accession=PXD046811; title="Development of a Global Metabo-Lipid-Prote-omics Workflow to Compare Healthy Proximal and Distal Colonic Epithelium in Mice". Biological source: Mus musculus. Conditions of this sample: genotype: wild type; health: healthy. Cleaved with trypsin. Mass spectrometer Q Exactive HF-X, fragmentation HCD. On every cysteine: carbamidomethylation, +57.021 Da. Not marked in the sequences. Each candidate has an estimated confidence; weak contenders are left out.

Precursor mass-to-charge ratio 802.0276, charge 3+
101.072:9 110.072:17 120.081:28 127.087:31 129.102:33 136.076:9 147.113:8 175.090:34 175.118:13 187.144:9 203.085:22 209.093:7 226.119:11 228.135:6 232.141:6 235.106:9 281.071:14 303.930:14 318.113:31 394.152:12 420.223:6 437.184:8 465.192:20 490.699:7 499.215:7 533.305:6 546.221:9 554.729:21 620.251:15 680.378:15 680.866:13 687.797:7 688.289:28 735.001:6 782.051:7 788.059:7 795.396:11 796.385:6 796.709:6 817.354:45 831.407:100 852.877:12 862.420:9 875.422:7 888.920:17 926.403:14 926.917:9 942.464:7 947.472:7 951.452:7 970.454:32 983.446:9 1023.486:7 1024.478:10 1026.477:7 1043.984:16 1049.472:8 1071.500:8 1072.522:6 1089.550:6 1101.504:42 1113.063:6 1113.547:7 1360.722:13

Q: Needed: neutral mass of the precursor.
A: Take the m/z, subtract 1.00728, multiply what remains by 3, and you get 2403.061 Da.

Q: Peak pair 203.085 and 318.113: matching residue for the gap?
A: Gap of 115.028 observed, consistent with residue mass 115.027 for aspartate (D).

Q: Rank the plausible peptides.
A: {"AMDFYDPARHEEFDFISGTR": 0.99}

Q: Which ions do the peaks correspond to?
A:
110.072 → imm(H)
120.081 → imm(F)
136.076 → imm(Y)
175.090 → a2
175.118 → y1
203.085 → b2
318.113 → b3
420.223 → y4
533.305 → y5
680.378 → y6
795.396 → y7
831.407 → y14^2
888.920 → y15^2
942.464 → y8
970.454 → y16^2
1043.984 → y17^2
1071.500 → y9
1101.504 → y18^2

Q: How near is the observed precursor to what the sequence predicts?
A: Computed m/z 802.0269, giving +0.8 ppm error.

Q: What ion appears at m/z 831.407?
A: The signal at m/z 831.407 corresponds to y14^2, namely the last 14 residues (PARHEEFDFISGTR), charge 2+.

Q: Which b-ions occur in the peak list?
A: b2 and b3.